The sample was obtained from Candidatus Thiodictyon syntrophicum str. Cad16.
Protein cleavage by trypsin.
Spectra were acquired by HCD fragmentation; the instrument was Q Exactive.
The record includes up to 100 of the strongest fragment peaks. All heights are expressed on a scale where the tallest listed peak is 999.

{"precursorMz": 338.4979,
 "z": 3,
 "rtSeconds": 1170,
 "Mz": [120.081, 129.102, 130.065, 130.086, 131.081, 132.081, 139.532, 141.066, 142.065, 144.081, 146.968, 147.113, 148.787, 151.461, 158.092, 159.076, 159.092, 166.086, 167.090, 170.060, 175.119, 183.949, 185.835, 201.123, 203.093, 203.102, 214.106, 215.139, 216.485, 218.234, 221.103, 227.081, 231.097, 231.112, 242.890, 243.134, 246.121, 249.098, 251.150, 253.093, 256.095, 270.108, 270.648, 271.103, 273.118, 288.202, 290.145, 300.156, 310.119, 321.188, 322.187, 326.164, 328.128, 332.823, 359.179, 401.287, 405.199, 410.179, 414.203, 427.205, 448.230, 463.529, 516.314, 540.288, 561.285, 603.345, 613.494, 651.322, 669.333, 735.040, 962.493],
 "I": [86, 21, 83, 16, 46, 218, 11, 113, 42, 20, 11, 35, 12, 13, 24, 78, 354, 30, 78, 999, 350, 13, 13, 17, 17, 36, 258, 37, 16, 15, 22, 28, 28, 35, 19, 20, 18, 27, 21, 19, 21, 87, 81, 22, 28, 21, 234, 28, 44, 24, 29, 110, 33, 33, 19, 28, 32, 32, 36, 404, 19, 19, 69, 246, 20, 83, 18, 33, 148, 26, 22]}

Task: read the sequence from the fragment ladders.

Precursor m/z 338.4979 at 3+ works out to 1012.472 Da neutral mass.

y ladder, starting at 19.018 for water plus a proton, read from the C-terminus:
y1 175.119: +156.101 = R
y2 290.145: +115.026 = D
y3 427.205: +137.060 = H
y4 540.288: +113.083 = L/I
y5 669.333: +129.045 = E
Interval from the last y ion to the full peptide (MH+): 344.15 = a gap, left open

Sequence with mass gaps: [344.15 Da]ELHDR. Any L could be I.

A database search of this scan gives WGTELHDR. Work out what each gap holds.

344.15 Da is WGT, whose residues add up to 344.148.
Its calculated mass is 1012.473 Da, and the precursor gives 1012.472.

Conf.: firm
Annotated peaks: 131.081 -> internal GT-CO; 141.066 -> internal GT-H2O; 158.092 -> y1-NH3; 159.076 -> internal GT; 159.092 -> immonium W; 175.119 -> y1; 203.102 -> internal TE-CO; 214.106 -> y3++; 215.139 -> internal EL-CO; 231.097 -> internal TE; 243.134 -> internal EL; 251.150 -> internal LH; 253.093 -> internal HD; 270.648 -> y4++; 273.118 -> y2-NH3; 290.145 -> y2; 326.164 -> y5-H2O++; 332.823 -> parent-NH3+++; 405.199 -> y7-H2O++; 410.179 -> y3-NH3; 414.203 -> y7++; 427.205 -> y3; 540.288 -> y4; 651.322 -> y5-H2O; 669.333 -> y5